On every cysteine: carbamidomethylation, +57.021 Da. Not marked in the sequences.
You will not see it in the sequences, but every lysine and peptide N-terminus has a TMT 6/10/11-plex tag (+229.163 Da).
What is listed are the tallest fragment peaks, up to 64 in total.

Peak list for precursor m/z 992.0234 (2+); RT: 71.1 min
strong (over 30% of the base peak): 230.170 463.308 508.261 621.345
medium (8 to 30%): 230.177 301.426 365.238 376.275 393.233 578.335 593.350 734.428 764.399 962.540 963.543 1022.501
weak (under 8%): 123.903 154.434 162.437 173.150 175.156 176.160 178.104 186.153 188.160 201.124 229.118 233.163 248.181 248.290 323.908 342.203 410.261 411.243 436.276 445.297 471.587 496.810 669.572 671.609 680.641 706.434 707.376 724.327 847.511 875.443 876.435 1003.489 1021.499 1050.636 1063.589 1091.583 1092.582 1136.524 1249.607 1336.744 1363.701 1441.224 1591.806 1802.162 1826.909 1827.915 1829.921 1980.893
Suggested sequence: YDLILDEQGEDSK
Reliability: very high
PTMs: only the fixed ones
Chemical formula: C81[13C]8H141N17[15N]2O31
Mass error: +3.7 ppm
Share of listed intensity explained: 78%
Protein match: Peptidyl-prolyl cis-trans isomerase-like 4 (Ppil4, Q9CXG3)
Organism: Mus musculus
Neutral mass: 1982.032 Da
Order not fixed by the main ion series: none
Peaks accounted for:
mz,ion
201.124,internal DL-CO
229.118,internal DL
230.170,cleaved tag
342.203,internal DLI
365.238,a1
376.275,y1
393.233,b1
445.297,y2-H2O
463.308,y2
508.261,b2
578.335,y3
593.350,a3
621.345,b3
706.434,a4
707.376,y4
734.428,b4
764.399,y5
847.511,b5
962.540,b6
963.543,b6 13C
1003.489,y7-H2O
1021.499,y7
1063.589,a7
1091.583,b7
1136.524,y8
1249.607,y9

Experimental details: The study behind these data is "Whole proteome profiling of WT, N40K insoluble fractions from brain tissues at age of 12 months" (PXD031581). The biological source of the sample is Mus musculus. Sample details: run type: fraction series; material: hippocampus; time: 12 months of age; extract: RIPA-insoluble fraction (8 M urea, 2% SDS); tmt mix: wild type and N40K transgenic; fraction: 30. The protease here was trypsin. For these measurements the instrument was Q Exactive HF and fragmentation was done by HCD.